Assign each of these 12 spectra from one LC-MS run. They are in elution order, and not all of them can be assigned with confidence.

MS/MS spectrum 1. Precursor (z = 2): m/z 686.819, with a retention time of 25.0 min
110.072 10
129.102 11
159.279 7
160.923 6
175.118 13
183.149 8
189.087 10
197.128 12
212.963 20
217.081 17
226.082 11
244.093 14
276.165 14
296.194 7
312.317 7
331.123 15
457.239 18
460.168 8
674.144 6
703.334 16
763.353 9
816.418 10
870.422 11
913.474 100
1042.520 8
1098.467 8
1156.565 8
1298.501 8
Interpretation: SENEPIE(+14.02)NEAAR
Confidence: uncertain
Alternatives: SENEPIENE(+14.02)AAR [uncertain]
Positional isomers that this scan does not fully resolve.
Interpreted peaks, taking the likeliest candidate:
m/z 175.118: y1
m/z 189.087: a2
m/z 217.081: b2
m/z 226.082: internal EN-H2O
m/z 244.093: internal EN
m/z 331.123: b3
m/z 457.239: y8++
m/z 460.168: b4
m/z 703.334: y6
m/z 816.418: y7
m/z 913.474: y8
m/z 1042.520: y9
m/z 1156.565: y10

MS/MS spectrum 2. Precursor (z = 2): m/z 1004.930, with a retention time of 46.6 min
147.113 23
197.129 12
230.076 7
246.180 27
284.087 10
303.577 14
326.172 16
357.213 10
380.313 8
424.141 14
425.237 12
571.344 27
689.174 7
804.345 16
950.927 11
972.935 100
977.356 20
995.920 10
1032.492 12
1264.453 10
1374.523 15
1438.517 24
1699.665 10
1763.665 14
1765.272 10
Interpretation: TANDAGYFDNEM(+15.99)APVEVK plus a sodium ion in place of a proton (+21.982 Da), site not determined
Confidence: uncertain
Interpreted peaks:
m/z 147.113: y1
m/z 197.129: internal PV
m/z 230.076: internal DN
m/z 246.180: y2
m/z 326.172: internal PVE
m/z 357.213: y3-H2O
m/z 424.141: b4
m/z 425.237: internal PVEV
m/z 571.344: y5
m/z 972.935: precursor-CH4SO++
m/z 977.356: b9
m/z 995.920: precursor-H2O++
m/z 1032.492: y9
m/z 1374.523: b13-CH4SO
m/z 1438.517: b13
m/z 1763.665: b16

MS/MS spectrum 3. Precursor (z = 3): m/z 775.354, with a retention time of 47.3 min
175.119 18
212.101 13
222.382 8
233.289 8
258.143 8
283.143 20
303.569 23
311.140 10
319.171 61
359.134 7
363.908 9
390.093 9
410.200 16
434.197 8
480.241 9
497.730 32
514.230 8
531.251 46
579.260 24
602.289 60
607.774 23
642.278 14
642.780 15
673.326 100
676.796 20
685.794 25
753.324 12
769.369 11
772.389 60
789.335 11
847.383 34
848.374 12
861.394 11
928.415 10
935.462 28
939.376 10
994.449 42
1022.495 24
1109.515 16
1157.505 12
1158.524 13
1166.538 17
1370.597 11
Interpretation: AHRDFGYFYGSSYVAAPDGSR with an M+1 precursor
Confidence: secure
Modifications: none; Calculated monoisotopic mass: 2322.0454 Da; Share of listed intensity explained: 77%; Source protein: Beta-ureidopropionase (UPB1, A7MBE8); Residues: 306-326; Organism: Bos taurus
Interpreted peaks:
m/z 175.119: y1
m/z 283.143: internal YF-CO
m/z 311.140: internal YF
m/z 319.171: y3
m/z 434.197: y4
m/z 497.730: b8++
m/z 514.230: y5-NH3
m/z 531.251: y5
m/z 579.260: b9++
m/z 602.289: y6
m/z 607.774: b10++
m/z 642.278: b11-H2O++
m/z 642.780: b11-NH3++
m/z 673.326: y7
m/z 685.794: b12-H2O++
m/z 772.389: y8
m/z 847.383: b7
m/z 861.394: b15++
m/z 935.462: y9
m/z 994.449: b8
m/z 1022.495: y10
m/z 1109.515: y11
m/z 1157.505: b9
m/z 1166.538: y12
m/z 1370.597: b12-H2O

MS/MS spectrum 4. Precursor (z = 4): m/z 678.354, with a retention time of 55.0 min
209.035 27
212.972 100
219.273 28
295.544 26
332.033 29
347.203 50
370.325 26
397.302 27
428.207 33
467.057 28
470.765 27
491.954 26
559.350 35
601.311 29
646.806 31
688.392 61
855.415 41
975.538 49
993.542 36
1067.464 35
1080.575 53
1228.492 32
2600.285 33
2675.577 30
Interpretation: LQLDRPQAASPGQAN(+0.98)GESSLEVLATR with an M+1 precursor
Confidence: uncertain
Alternatives: LQLDRPQAASPGQANGESSLEVLATR with an M+2 precursor [outside chance]
The extra dalton could be deamidation or an isotope peak.
Interpreted peaks, taking the likeliest candidate:
m/z 347.203: y3
m/z 559.350: y5
m/z 688.392: y6
m/z 975.538: y9
m/z 993.542: b9
m/z 1080.575: b10

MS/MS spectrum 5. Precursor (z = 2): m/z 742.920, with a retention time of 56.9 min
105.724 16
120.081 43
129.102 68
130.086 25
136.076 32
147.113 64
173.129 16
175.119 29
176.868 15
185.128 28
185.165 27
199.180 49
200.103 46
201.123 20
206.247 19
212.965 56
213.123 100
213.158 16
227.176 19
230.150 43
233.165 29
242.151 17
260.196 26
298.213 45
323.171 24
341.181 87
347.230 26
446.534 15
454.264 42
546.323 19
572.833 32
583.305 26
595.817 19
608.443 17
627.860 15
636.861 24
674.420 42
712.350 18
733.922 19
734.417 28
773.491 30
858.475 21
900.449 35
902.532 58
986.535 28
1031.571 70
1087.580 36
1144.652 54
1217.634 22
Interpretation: (+27.99)-IAQLEEVKQASIK
Confidence: probable
Modifications: formylation on the N-terminus; Calculated monoisotopic mass: 1483.8246 Da; Share of listed intensity explained: 62%
Interpreted peaks:
m/z 129.102: y1-H2O
m/z 130.086: y1-NH3
m/z 147.113: y1
m/z 173.129: internal SI-CO
m/z 185.128: a2
m/z 200.103: internal AQ
m/z 201.123: internal SI
m/z 213.123: b2
m/z 242.151: internal QL
m/z 260.196: y2
m/z 323.171: b3-H2O
m/z 341.181: b3
m/z 347.230: y3
m/z 454.264: b4
m/z 546.323: y5
m/z 572.833: y10++
m/z 583.305: b5
m/z 627.860: y11-H2O++
m/z 636.861: y11++
m/z 674.420: y6
m/z 712.350: b6
m/z 733.922: precursor-H2O++
m/z 734.417: precursor-H2O++ M+1
m/z 773.491: y7
m/z 902.532: y8
m/z 1031.571: y9
m/z 1144.652: y10

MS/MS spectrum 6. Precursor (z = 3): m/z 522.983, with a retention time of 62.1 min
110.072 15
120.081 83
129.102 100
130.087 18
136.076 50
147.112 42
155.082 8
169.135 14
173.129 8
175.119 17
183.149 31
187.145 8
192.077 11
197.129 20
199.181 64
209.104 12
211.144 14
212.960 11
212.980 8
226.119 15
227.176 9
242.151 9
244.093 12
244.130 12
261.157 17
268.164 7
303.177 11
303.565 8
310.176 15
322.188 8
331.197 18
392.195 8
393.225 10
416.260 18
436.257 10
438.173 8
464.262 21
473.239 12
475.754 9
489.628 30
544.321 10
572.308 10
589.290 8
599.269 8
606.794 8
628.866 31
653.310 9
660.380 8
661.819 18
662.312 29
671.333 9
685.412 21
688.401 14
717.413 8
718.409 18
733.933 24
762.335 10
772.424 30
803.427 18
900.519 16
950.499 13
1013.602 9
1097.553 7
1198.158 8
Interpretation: VPLGSVIKSIVYYK with an M+1 precursor
Confidence: secure
Modifications: none; Calculated monoisotopic mass: 1564.9229 Da; Share of listed intensity explained: 43%; Source protein: Amine oxidase [flavin-containing] B (MAOB, P56560); Residues: 289-302; Organism: Bos taurus
Interpreted peaks:
m/z 129.102: y1-H2O
m/z 130.087: y1-NH3
m/z 136.076: imm Y
m/z 147.112: y1
m/z 169.135: a2
m/z 197.129: b2
m/z 226.119: internal GSV-H2O
m/z 244.130: internal GSV
m/z 268.164: internal PLG
m/z 310.176: y2
m/z 436.257: b5-H2O
m/z 473.239: y3
m/z 489.628: y13+++
m/z 572.308: y4
m/z 628.866: y11++
m/z 685.412: y12++
m/z 733.933: y13++
m/z 772.424: y6
m/z 900.519: y7
m/z 1013.602: y8

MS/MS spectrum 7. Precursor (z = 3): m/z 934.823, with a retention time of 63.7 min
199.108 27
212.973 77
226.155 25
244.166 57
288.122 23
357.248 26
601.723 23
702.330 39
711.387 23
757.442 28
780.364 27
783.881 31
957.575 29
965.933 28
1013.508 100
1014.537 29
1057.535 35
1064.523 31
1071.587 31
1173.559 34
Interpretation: IQFHNVKPEC(+71.04)LDAYNSLTEAVLPK with an M+2 precursor
Confidence: probable
Modifications: propionamide on C10; Calculated monoisotopic mass: 2799.4266 Da; Share of listed intensity explained: 49%; Source protein: Nipsnap homolog 1 (NIPSNAP1, A0A3Q1N363); Residues: 154-177; Organism: Bos taurus
Interpreted peaks:
m/z 226.155: y2-H2O
m/z 244.166: y2
m/z 357.248: y3
m/z 757.442: y7
m/z 783.881: b13++
m/z 957.575: y9
m/z 1013.508: b17-H2O++
m/z 1064.523: b18-NH3++
m/z 1071.587: y10

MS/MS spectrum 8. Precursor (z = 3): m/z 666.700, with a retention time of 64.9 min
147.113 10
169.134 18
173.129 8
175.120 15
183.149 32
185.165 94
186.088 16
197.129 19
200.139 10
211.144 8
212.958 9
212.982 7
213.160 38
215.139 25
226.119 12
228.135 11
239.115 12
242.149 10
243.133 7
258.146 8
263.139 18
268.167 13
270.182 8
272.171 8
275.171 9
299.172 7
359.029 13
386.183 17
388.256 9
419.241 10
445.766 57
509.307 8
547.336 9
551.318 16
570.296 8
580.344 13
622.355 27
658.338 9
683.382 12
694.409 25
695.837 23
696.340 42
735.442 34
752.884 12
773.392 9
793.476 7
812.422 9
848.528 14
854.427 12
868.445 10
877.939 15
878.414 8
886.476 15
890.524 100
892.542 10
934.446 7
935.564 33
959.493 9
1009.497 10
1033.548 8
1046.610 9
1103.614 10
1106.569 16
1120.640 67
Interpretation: PLGLQAEQDGVPVFKFPR
Confidence: secure
Modifications: none; Calculated monoisotopic mass: 1997.0734 Da; Share of listed intensity explained: 29%; Source protein: 10-formyltetrahydrofolate dehydrogenase (ALDH1L1, E1BMG9); Residues: 41-58; Organism: Bos taurus
Interpreted peaks:
m/z 175.120: y1
m/z 183.149: a2
m/z 211.144: b2
m/z 268.167: b3
m/z 272.171: y2
m/z 299.172: internal GLQ
m/z 419.241: y3
m/z 445.766: y7++
m/z 509.307: b5
m/z 547.336: y4
m/z 580.344: b6
m/z 694.409: y5
m/z 793.476: y6
m/z 890.524: y7
m/z 1009.497: b10
m/z 1046.610: y9

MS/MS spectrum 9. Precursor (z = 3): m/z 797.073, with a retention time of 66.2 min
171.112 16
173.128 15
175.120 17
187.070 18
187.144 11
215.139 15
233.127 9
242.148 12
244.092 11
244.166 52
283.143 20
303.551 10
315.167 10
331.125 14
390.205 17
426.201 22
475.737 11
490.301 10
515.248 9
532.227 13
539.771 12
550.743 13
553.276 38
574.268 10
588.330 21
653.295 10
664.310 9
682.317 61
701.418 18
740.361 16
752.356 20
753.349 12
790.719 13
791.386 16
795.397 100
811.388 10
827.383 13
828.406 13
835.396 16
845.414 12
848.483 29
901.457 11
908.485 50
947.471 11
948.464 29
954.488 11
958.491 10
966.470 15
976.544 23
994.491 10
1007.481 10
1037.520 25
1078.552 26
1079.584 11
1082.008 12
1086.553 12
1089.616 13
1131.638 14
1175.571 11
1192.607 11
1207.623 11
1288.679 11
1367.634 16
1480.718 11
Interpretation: EVDTHAVTLASGEGLILEYNTR with an M+1 precursor
Confidence: secure
Modifications: none; Calculated monoisotopic mass: 2387.1969 Da; Share of listed intensity explained: 40%; Source protein: Amino acid transporter heavy chain SLC3A1 (SLC3A1, Q3SZF7); Residues: 632-653; Organism: Bos taurus
Interpreted peaks:
m/z 175.120: y1
m/z 244.092: internal GEG
m/z 331.125: internal SGEG
m/z 390.205: y3
m/z 553.276: y4
m/z 653.295: b6
m/z 664.310: y5-H2O
m/z 682.317: y5
m/z 752.356: b7
m/z 795.397: y6
m/z 835.396: b8-H2O
m/z 908.485: y7
m/z 948.464: b9-H2O
m/z 1037.520: b10
m/z 1207.623: y10
m/z 1367.634: b14
m/z 1480.718: b15

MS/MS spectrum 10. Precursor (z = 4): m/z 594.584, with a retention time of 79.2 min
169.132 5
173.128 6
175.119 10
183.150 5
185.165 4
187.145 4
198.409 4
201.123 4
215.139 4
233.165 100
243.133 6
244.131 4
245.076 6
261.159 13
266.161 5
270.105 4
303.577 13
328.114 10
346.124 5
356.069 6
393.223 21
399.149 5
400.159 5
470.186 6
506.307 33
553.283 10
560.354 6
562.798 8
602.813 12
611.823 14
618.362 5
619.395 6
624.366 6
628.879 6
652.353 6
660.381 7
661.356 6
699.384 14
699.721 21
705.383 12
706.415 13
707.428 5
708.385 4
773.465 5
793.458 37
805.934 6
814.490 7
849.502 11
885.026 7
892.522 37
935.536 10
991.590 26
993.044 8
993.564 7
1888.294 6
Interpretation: FIEDTAAEKLHKVVSSILAFR with an M+1 precursor
Confidence: secure
Modifications: none; Calculated monoisotopic mass: 2373.3056 Da; Share of listed intensity explained: 66%; Source protein: N-acyl-aliphatic-L-amino acid amidohydrolase (ACY1, F1MR63); Residues: 227-247; Organism: Bos taurus
Interpreted peaks:
m/z 173.128: internal SI-CO
m/z 175.119: y1
m/z 201.123: internal SI
m/z 215.139: internal IE-CO
m/z 233.165: a2
m/z 243.133: internal IE
m/z 244.131: internal TAA
m/z 245.076: internal ED
m/z 261.159: b2
m/z 266.161: internal HK
m/z 328.114: internal EDT-H2O
m/z 346.124: internal EDT
m/z 393.223: y3
m/z 506.307: y4
m/z 560.354: y10++
m/z 619.395: y5
m/z 628.879: y11++
m/z 705.383: y19+++
m/z 706.415: y6
m/z 793.458: y7
m/z 849.502: y15++
m/z 885.026: y16++
m/z 892.522: y8
m/z 935.536: y17++
m/z 991.590: y9
m/z 993.044: y18++

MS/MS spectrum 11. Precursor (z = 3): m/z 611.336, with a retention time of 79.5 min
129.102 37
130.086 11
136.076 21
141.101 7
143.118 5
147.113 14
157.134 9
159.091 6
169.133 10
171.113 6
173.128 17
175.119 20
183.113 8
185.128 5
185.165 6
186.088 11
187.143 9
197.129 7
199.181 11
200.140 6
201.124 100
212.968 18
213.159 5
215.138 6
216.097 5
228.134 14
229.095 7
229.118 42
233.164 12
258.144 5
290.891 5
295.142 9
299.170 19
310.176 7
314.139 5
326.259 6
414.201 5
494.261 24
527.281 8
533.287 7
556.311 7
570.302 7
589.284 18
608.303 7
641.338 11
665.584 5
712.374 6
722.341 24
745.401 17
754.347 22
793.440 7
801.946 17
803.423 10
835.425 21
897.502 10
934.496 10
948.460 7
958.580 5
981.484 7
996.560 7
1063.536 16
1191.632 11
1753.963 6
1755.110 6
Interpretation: DLLNALKEVINNPSYK with an M+1 precursor
Confidence: secure
Modifications: none; Calculated monoisotopic mass: 1829.9887 Da; Share of listed intensity explained: 62%
Interpreted peaks:
m/z 129.102: y1-H2O
m/z 130.086: y1-NH3
m/z 136.076: imm Y
m/z 147.113: y1
m/z 157.134: internal AL-CO
m/z 185.128: internal AL
m/z 185.165: internal VI-CO
m/z 186.088: internal NA
m/z 200.140: internal LN-CO
m/z 201.124: a2
m/z 213.159: internal VI
m/z 228.134: internal LN
m/z 229.095: internal NN
m/z 229.118: b2
m/z 258.144: internal KE
m/z 299.170: internal LNA
m/z 310.176: y2
m/z 494.261: y4
m/z 527.281: b5
m/z 608.303: y5
m/z 722.341: y6
m/z 745.401: y13++
m/z 793.440: y14-NH3++
m/z 801.946: y14++
m/z 835.425: y7
m/z 897.502: b8
m/z 934.496: y8
m/z 996.560: b9
m/z 1063.536: y9
m/z 1191.632: y10

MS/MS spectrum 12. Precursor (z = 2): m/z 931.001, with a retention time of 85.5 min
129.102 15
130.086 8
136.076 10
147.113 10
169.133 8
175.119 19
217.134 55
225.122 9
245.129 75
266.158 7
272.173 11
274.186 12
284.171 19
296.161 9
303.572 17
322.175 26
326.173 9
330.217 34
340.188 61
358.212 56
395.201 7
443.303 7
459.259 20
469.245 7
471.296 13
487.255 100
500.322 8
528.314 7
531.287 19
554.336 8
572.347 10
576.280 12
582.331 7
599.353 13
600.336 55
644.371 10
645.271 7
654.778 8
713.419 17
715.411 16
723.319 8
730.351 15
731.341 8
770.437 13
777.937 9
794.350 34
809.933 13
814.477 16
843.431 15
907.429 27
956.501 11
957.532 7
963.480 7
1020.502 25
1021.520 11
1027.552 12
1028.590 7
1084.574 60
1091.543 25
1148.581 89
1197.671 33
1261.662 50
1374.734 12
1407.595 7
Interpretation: (+27.99)-LTPFILGALIAM(+15.99)YEHK
Confidence: probable
Modifications: formylation on the N-terminus and oxidation on M12; Calculated monoisotopic mass: 1859.9855 Da; Share of listed intensity explained: 77%; Source protein: Glucose-6-phosphate isomerase (GPI, Q3ZBD7); Residues: 482-497; Organism: Bos taurus
Interpreted peaks:
m/z 129.102: y1-H2O
m/z 130.086: y1-NH3
m/z 136.076: imm Y
m/z 147.113: y1
m/z 217.134: internal PF-CO
m/z 225.122: b2-H2O
m/z 245.129: internal PF
m/z 266.158: y2-H2O
m/z 284.171: y2
m/z 322.175: b3-H2O
m/z 340.188: b3
m/z 358.212: internal PFI
m/z 395.201: y3-H2O
m/z 459.259: a4
m/z 469.245: b4-H2O
m/z 471.296: internal PFIL
m/z 487.255: b4
m/z 528.314: internal PFILG
m/z 572.347: a5
m/z 576.280: y4
m/z 582.331: b5-H2O
m/z 599.353: internal PFILGA
m/z 600.336: b5
m/z 713.419: b6
m/z 723.319: y5
m/z 730.351: y6-CH4SO
m/z 770.437: b7
m/z 777.937: y14-CH4SO++
m/z 794.350: y6
m/z 809.933: y14++
m/z 843.431: y7-CH4SO
m/z 907.429: y7
m/z 1020.502: y8
m/z 1027.552: y9-CH4SO
m/z 1084.574: y10-CH4SO
m/z 1091.543: y9
m/z 1148.581: y10
m/z 1261.662: y11
m/z 1374.734: y12

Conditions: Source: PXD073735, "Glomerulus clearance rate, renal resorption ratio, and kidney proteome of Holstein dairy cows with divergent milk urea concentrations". Origin (species): Bos taurus. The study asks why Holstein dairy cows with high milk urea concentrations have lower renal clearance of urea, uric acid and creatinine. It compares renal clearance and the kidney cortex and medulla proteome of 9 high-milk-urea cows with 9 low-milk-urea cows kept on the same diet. Sample details: strain: German Holstein; material: kidney cortex and medulla; medium: total mixed ration, 15% crude protein. enzyme=trypsin. Mass spectrometer: Q Exactive HF.